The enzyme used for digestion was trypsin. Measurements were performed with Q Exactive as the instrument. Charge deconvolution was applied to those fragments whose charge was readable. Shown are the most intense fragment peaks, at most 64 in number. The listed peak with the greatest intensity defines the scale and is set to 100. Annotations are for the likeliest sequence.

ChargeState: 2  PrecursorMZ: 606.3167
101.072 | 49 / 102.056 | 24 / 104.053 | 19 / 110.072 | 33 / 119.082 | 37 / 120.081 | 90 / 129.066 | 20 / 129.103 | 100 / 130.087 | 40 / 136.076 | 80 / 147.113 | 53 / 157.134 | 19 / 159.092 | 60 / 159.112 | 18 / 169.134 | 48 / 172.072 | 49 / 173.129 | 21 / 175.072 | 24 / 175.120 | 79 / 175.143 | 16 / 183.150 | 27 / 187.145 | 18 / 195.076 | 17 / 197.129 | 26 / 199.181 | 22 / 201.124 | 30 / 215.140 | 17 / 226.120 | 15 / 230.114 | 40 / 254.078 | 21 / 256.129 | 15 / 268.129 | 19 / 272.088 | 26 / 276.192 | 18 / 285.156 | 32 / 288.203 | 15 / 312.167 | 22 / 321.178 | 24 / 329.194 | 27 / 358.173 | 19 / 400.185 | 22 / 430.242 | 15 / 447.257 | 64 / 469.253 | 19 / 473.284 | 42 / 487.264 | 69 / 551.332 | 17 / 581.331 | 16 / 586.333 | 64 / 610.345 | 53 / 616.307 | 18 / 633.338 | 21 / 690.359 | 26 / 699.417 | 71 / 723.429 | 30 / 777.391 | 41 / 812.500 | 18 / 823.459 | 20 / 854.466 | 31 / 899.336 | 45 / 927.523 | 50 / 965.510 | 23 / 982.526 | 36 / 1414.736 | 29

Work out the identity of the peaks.
175.120: y1; 473.284: y4; 610.345: y5; 723.429: y6; 854.466: y7; 982.526: y8; 230.114: b2; 358.173: b3; 965.510: y8-NH3; 101.072: immonium Q; 104.053: immonium M; 110.072: immonium H

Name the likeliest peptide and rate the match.
- TQQMLHGLQR | high

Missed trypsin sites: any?
No site was missed.

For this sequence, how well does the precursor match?
Against the calculated m/z of 606.3193, the error is -4.3 ppm.

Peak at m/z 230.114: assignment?
Identity of m/z 230.114: b2 - the first 2 residues (TQ), charge 1+.

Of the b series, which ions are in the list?
b2 and b3.